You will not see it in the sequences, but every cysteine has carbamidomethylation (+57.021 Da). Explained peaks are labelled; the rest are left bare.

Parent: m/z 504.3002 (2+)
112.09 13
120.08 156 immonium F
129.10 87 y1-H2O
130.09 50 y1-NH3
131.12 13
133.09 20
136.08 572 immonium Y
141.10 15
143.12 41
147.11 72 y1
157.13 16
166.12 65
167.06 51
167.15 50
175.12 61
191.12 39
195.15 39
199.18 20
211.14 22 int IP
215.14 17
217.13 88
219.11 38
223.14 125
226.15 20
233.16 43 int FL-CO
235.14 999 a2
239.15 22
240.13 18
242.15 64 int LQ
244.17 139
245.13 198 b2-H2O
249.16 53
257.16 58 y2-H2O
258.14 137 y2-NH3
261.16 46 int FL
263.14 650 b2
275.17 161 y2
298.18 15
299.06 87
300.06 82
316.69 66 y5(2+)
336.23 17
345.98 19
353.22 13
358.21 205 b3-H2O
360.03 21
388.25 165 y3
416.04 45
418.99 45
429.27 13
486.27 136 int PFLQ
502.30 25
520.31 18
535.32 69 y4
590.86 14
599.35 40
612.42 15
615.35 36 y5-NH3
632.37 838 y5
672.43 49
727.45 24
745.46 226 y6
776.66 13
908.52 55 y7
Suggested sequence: VYIPFLQK [high, 99%]
Modified residues: none; Calculated mass: 1006.5852 Da; Bond coverage: 7 of 7; Stretches of unproven order: none

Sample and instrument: Protein cleavage by trypsin. Data acquired on Q Exactive HF.